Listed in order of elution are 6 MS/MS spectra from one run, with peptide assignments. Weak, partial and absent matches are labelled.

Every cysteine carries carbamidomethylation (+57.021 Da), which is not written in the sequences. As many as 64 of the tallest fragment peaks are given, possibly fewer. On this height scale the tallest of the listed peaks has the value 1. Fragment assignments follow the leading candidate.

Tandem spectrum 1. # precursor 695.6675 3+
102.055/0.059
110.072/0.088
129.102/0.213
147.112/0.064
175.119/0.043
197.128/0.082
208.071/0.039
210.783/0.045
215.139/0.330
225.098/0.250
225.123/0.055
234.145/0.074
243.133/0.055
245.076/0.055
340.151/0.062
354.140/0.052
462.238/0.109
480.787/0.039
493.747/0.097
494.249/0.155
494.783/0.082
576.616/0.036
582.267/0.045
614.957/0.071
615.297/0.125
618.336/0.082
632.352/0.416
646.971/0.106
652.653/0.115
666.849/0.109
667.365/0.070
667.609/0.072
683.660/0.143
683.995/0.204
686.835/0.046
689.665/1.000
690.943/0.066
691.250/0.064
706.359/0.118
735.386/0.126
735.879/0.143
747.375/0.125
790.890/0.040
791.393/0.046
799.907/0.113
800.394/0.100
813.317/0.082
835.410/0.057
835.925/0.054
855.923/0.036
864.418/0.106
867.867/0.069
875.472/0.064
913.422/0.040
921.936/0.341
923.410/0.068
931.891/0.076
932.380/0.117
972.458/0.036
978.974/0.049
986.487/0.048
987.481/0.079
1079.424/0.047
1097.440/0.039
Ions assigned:
- y1, 147.112
- y4, 618.336
- y5, 747.375
- y6, 875.472
- y7^2, 494.783
- y10^2, 666.849
- y11^2, 735.386
- y12^2, 799.907
- y13^2, 864.418
- y13^3, 576.616
- y14^2, 921.936
- y14^3, 614.957
- y15^3, 652.653
- b2, 243.133
- b9, 1097.440
- y1-18, 129.102
- y12-18^2, 790.890
- y12-17^2, 791.393
- y14-17^2, 913.422
- b2-18, 225.123
- b3-18, 340.151
- b9-18, 1079.424
- a1, 102.055
- a2, 215.139
- precursor-18^3, 689.665
- internal HS, 225.098
- internal DE, 245.076
- internal EHS, 354.140
- Imm-H, 110.072
- y14^3+i, 615.297
Possible peptides:
1. ELDEEHSQELKEWREK (99%)
Formula: C89H137N25O33

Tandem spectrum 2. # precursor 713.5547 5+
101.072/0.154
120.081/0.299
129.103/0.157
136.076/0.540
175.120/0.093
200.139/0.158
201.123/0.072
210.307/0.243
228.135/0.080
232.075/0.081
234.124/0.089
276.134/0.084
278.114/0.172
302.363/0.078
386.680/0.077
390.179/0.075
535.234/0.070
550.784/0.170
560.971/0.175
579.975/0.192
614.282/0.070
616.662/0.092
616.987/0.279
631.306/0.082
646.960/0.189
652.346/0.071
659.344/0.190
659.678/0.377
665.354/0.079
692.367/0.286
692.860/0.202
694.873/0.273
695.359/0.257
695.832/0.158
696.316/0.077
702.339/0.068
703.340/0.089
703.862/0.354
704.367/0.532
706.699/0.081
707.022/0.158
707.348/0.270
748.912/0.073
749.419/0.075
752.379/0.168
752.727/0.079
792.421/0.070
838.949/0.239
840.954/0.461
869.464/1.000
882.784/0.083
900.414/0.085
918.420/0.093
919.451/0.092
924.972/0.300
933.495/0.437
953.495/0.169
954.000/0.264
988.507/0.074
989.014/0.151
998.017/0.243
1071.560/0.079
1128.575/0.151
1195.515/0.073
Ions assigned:
- y5, 652.346
- y12^2, 692.367
- y13^2, 748.912
- y14^2, 792.421
- y15^2, 840.954
- y15^3, 560.971
- y16^2, 869.464
- y16^3, 579.975
- y17^2, 933.495
- y18^2, 998.017
- y19^2, 1071.560
- y20^2, 1128.575
- y20^3, 752.727
- y23^3, 882.784
- b9, 918.420
- b11, 1195.515
- y1-18, 129.103
- y17-17^2, 924.972
- y18-18^2, 989.014
- b9-18, 900.414
- a1, 101.072
- internal NI-28, 200.139
- internal SL, 201.123
- internal NI, 228.135
- internal YN, 278.114
- Imm-F, 120.081
- Imm-Y, 136.076
- y13^2+i, 749.419
Possible peptides:
1. QETSLSGSQYNINFQ[Deamidated]QGPSISLHSGLHHRPDK (60%)
2. QETSLSGSQYNINFQQGPSISLHSGLHHRPDK as its M+1 isotope (20%)
3. something unlisted (20%)
Deamidation and a 13C precursor both add about 1 Da.

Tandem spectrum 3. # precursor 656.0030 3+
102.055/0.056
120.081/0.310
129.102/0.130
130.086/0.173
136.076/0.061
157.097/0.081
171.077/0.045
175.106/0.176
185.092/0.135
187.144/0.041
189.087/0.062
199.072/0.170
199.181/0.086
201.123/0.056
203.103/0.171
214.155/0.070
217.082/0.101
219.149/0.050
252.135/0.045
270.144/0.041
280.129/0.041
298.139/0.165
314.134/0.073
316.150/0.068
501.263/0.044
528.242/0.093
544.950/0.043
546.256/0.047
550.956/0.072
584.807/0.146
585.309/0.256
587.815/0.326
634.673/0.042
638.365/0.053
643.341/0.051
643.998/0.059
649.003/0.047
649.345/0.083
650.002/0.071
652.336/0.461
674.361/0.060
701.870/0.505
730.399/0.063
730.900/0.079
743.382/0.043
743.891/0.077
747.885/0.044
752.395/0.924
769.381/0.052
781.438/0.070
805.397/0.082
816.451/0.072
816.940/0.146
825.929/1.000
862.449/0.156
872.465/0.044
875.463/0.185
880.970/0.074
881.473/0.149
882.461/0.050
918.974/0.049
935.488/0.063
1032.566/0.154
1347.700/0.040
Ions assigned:
- y10^2, 587.815
- y11^2, 652.336
- y12^2, 701.870
- y13^2, 752.395
- y14^2, 825.929
- y14^3, 550.956
- y15^2, 875.463
- y16^2, 918.974
- b2, 217.082
- b3, 316.150
- y13-18^2, 743.382
- b2-18, 199.072
- b3-18, 298.139
- b5-18, 546.256
- a1, 102.055
- a2, 189.087
- precursor-18^3, 650.002
- internal TV, 201.123
- Imm-F, 120.081
- y13-18^2+i, 743.891
Possible peptides:
1. ESVFTVEGGHRAIFFNR (90%)
Formula: C89H132N26O25

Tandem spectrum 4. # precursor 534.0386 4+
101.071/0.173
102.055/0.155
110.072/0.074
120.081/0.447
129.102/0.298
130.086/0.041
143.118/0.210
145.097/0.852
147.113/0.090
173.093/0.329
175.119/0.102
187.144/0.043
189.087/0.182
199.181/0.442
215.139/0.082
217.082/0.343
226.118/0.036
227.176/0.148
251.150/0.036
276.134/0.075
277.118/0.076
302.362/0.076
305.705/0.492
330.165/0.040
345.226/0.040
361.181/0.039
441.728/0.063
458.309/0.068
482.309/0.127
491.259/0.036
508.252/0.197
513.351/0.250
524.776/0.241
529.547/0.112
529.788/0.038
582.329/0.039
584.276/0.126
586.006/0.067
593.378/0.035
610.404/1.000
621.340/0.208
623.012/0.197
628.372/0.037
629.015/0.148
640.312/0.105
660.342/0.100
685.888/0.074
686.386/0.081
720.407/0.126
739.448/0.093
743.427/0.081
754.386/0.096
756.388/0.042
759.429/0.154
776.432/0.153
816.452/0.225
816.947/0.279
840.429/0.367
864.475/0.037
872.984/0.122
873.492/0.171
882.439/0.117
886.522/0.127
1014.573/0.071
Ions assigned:
- y1, 147.113
- y4, 513.351
- y5, 610.404
- y5^2, 305.705
- y6, 739.448
- y7, 886.522
- y8, 1014.573
- y10^2, 628.372
- y11^2, 685.888
- y12^2, 759.429
- y13^2, 816.452
- y14^2, 872.984
- y14^3, 582.329
- b2, 173.093
- y1-18, 129.102
- y1-17, 130.086
- y5-17, 593.378
- y14-17^2, 864.475
- a2, 145.097
- precursor-17^4, 529.788
- internal SE-28, 189.087
- internal SE, 217.082
- internal QF, 276.134
- internal FE, 277.118
- internal SEI, 330.165
- Imm-Q, 101.071
- Imm-E, 102.055
- Imm-F, 120.081
- y11^2+i, 686.386
- y13^2+i, 816.947
- y14^2+i, 873.492
Possible peptides:
1. TASEINFDKLQFEPPLRK (99%)
Formula: C97H153N25O29

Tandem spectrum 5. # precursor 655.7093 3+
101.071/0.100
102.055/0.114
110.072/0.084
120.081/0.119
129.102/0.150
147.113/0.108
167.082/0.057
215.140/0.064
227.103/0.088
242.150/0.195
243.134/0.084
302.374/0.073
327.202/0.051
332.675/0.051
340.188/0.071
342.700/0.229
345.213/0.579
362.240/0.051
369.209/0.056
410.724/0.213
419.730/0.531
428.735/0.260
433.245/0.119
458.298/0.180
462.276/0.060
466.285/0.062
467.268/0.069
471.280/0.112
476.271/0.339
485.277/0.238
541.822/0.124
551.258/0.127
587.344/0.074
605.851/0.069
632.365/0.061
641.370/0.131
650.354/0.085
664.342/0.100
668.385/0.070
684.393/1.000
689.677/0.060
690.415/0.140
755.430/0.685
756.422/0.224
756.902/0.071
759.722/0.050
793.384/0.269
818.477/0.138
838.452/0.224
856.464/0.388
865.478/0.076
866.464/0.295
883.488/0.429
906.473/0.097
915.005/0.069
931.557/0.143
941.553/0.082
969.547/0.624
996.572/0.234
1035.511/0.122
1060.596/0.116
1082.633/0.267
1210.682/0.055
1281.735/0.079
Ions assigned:
- y1, 147.113
- y3, 345.213
- y4, 458.298
- y5, 587.344
- y6, 684.393
- y6^2, 342.700
- y8, 883.488
- y9, 996.572
- b7, 668.385
- b9, 856.464
- b9^2, 428.735
- b10, 969.547
- b10^2, 485.277
- b11, 1082.633
- b11^2, 541.822
- b12, 1210.682
- b12^2, 605.851
- b13, 1281.735
- b13^2, 641.370
- y1-18, 129.102
- y3-18, 327.202
- y8-18, 865.478
- y8-17, 866.464
- y8-18^2, 433.245
- b8-18^2, 369.209
- b9-18, 838.452
- b9-18^2, 419.730
- b10-18^2, 476.271
- b13-18^2, 632.365
- a1, 101.071
- a10, 941.553
- internal TL, 215.140
- internal PE, 227.103
- internal LQ, 242.150
- internal EL, 243.134
- internal PEL, 340.188
- Imm-E, 102.055
Possible peptides:
1. QGVRGAVSTLLQAPELPTK (99%)
Formula: C86H149N25O27

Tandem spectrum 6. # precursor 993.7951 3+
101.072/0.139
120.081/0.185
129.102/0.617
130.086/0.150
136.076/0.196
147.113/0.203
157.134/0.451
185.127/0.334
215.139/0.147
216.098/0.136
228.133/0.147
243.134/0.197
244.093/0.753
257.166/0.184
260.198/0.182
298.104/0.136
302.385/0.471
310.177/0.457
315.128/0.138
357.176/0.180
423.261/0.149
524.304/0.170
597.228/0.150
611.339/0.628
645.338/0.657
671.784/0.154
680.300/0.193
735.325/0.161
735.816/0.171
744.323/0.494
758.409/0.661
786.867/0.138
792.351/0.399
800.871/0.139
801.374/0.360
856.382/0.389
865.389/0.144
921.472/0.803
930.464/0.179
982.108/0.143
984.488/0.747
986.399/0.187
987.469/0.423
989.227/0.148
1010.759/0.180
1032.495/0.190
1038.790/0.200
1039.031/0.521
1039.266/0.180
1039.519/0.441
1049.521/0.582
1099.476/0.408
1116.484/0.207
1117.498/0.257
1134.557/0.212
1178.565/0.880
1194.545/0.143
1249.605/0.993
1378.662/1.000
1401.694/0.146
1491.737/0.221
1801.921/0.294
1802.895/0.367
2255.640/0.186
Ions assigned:
- y1, 147.113
- y2, 310.177
- y3, 423.261
- y4, 524.304
- y5, 611.339
- y6, 758.409
- y7, 921.472
- y8, 1049.521
- y9, 1178.565
- y10, 1249.605
- y11, 1378.662
- y12, 1491.737
- b2, 244.093
- b3, 315.128
- b10, 1116.484
- b12^2, 680.300
- b13^2, 744.323
- b14^2, 800.871
- b15^2, 865.389
- y1-18, 129.102
- y1-17, 130.086
- y8-17, 1032.495
- b3-17, 298.104
- b6-18, 597.228
- b9-17, 986.399
- b10-17, 1099.476
- b12-17^2, 671.784
- b13-18^2, 735.325
- b13-17^2, 735.816
- b14-17^2, 792.351
- b15-18^2, 856.382
- a1, 101.072
- a2, 216.098
- precursor-18^3, 987.469
- internal TL, 215.139
- internal EL, 243.134
- internal LQD, 357.176
- Imm-F, 120.081
- Imm-Y, 136.076
- b14^2+i, 801.374
Possible peptides:
1. QDADGQMKELQDQLEAEQYFSTLYK as its M+1 isotope (90%)
Formula: C129H196N32O47S

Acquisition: Sample organism: Homo sapiens. Conditions of this sample: material: cultured breast cancer cells. The digest was prepared with trypsin. The data were collected using HCD fragmentation.